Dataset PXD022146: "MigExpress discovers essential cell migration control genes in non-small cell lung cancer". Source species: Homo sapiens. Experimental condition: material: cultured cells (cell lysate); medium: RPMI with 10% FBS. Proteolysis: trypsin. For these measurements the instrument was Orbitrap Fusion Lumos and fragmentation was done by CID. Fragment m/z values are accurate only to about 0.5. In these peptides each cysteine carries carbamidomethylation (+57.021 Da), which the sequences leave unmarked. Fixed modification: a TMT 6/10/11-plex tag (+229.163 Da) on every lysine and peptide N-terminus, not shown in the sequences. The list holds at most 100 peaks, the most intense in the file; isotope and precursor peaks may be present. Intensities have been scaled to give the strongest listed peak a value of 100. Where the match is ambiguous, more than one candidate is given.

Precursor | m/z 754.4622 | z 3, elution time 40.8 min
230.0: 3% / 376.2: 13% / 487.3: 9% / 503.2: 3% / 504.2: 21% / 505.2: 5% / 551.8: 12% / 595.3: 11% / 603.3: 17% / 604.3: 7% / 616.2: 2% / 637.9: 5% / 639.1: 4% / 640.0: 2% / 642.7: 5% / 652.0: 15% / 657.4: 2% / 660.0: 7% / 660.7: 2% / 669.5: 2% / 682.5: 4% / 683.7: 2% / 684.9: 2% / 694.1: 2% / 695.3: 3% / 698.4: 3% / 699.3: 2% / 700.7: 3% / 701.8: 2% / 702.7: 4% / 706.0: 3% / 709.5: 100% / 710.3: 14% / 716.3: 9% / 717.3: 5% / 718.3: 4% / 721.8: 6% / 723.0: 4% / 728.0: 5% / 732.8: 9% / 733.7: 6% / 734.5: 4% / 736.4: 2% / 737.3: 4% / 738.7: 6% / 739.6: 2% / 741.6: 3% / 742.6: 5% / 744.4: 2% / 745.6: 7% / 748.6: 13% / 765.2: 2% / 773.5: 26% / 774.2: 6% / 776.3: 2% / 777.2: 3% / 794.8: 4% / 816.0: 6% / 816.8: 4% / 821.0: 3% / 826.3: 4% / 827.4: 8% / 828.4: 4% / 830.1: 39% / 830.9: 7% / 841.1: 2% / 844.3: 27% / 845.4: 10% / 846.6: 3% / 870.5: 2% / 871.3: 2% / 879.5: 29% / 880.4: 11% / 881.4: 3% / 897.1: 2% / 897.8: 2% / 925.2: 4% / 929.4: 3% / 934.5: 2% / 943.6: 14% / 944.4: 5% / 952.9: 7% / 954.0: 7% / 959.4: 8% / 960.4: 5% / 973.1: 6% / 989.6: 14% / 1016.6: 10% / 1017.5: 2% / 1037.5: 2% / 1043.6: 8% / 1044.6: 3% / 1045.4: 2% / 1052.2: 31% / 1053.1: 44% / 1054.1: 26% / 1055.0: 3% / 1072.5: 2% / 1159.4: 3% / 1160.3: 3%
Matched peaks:
376.2	y1 +K
504.2	y2 +Q
603.3	y3 +V
716.3	y4 +L
844.3	y5 +Q
959.4	y6 +D
1072.5	y7 +L
929.4	y12^2
973.1	y13^2 +S
503.2	b3 +SSV
616.2	b4 +L
487.3	b5^2 +K
551.8	b6^2 +E
595.3	b7^2 +S
652.0	b8^2 +L
709.5	b9^2 +D
773.5	b10^2 +Q
830.1	b11^2 +L
879.5	b12^2 +V
943.6	b13^2 +Q
698.4	y4-H2O
827.4	y5-NH3
748.6	prec-H2O^3
505.2	y2 iso1
604.3	y3 iso1
717.3	y4 iso1
828.4	y5-NH3 iso1
845.4	y5 iso1
960.4	y6 iso1
Candidate: SSVLKESLDQLVQK
Probability: 99%
Alternative assignments: none
Share of listed intensity explained: 52%; Bond coverage: 13 of 13; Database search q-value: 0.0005; Species: Homo sapiens; Observed mass: 2260.365 Da; Stretches of unproven order: none